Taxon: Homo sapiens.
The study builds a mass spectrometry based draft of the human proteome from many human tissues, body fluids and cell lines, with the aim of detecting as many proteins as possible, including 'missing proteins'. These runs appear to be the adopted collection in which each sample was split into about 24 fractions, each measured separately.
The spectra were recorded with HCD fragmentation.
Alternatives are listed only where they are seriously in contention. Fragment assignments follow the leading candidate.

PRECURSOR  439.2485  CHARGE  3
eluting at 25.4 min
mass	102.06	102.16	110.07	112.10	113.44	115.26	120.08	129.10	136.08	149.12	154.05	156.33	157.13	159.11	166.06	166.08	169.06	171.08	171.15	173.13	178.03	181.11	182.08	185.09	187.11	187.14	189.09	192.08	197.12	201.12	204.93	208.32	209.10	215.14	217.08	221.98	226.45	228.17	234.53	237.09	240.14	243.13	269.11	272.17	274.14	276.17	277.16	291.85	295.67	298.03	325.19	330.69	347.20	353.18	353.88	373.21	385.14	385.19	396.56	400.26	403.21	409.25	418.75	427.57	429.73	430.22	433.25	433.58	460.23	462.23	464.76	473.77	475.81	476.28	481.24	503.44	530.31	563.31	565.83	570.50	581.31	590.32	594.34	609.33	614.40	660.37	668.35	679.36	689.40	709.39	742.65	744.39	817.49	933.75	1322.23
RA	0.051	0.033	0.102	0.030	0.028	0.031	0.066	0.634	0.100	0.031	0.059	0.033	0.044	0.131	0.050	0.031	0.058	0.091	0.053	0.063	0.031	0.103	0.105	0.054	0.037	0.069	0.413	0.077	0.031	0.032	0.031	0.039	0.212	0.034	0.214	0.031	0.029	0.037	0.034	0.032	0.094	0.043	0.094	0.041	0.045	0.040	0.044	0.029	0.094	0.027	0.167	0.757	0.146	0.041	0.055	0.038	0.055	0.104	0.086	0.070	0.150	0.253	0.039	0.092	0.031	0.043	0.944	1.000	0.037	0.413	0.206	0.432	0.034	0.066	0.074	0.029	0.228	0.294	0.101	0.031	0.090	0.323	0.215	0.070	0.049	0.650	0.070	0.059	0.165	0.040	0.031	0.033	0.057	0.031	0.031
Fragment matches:
mz,ion
276.17,y2
347.20,y3
462.23,y4
590.32,y5
295.67,y5++
689.40,y6
817.49,y7
409.25,y7++
473.77,y8++
530.31,y9++
353.88,y9+++
565.83,y10++
594.34,y11++
396.56,y11+++
464.76,y8-H2O++
169.06,b2-NH3
353.18,b4-NH3
481.24,b5-H2O
609.33,b6-H2O
709.39,b7-NH3
418.75,b8-H2O++
433.25,prec-H2O+++
433.58,prec-NH3+++
215.14,internal IE-CO
228.17,internal KV
243.13,internal IE
102.06,immonium E
Peptide call: QGAIEKVKDATR
Conf.: 99%
Error: -1.4 ppm; Explained intensity: 44%; Observed mass: 1314.724 Da; Order not shown by the fragments: T11-R12